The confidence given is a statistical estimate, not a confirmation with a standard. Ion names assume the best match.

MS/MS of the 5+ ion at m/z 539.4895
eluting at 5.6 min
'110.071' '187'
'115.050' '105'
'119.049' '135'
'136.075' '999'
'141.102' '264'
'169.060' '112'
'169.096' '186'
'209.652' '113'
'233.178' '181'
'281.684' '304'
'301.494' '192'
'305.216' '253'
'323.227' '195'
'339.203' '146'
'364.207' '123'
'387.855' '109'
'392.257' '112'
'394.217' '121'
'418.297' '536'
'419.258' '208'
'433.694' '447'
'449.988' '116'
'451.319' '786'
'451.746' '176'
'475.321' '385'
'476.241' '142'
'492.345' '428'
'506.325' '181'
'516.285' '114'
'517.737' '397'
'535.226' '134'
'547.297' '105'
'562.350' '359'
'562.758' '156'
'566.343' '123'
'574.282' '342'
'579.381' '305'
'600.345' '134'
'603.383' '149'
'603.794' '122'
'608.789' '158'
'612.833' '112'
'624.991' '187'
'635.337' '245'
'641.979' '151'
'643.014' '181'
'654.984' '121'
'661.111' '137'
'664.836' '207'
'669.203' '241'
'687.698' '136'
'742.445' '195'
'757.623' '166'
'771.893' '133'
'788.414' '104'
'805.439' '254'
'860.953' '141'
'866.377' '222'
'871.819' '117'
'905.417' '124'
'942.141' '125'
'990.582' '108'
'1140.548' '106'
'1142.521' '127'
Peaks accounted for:
- imm(H), 110.071
- imm(Y), 136.075
- y2-NH3 2+, 281.684
- intact tag, 305.216
- internal PLQ, 339.203
- b1, 418.297
- y1, 451.319
- b2, 475.321
- y2-NH3, 562.350
- y2, 579.381
- b3, 603.383
- y3, 742.445
- b5-NH3, 788.414
- b5, 805.439
- y11 2+, 860.953
ID: [+304.2071]-LGQSDPAPLQHQM[+15.9949]DIYQK[+304.2071], 0.90
Molecular formula: C106[13C]14H191N27[15N]4O36S | Calculated monoisotopic mass: 2692.4140 Da | Cleavages seen: 8 of 17 | Source protein: Transketolase (TKT, P29401) | Location: 187-204 | Measured neutral mass: 2692.411 Da | Stretches of unproven order: S4-D5, P6-A7, P8-I15

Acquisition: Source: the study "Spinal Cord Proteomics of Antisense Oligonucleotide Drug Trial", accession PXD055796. Material from Homo sapiens was analysed. Conditions of this sample: run type: fraction series; material: spinal cord tissue; extract: high-pH reversed-phase peptide fraction; fraction: 86. The sample was digested using trypsin. Run on Orbitrap Astral, fragmented with HCD.